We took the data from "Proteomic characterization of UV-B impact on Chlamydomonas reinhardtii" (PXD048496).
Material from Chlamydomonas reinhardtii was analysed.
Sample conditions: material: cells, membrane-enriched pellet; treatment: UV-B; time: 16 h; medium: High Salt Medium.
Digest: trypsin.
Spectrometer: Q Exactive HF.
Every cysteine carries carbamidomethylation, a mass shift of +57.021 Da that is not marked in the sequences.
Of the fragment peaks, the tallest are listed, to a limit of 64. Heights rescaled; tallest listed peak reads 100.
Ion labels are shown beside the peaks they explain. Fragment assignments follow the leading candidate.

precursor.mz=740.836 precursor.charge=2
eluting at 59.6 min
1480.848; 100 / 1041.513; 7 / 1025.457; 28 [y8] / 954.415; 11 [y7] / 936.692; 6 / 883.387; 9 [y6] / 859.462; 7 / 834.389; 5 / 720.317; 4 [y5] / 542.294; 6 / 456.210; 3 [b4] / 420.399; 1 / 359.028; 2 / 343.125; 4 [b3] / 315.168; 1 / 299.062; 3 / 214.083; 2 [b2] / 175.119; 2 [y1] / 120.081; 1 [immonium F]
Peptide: [Formyl]-NAELAAYFTHCR 85% or another sequence or form 15%
Calculated mass: 1479.6565 Da
Matched intensity: 32%
Bonds covered: 7 of 11
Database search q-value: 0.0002
Protein match: Coatomer subunit alpha (CHLRE_13g565850v5, A0A2K3CZA0)
Position in protein: 1104-1115
Neutral mass: 1479.657 Da
Order taken from the database: N1-A2, F8-C11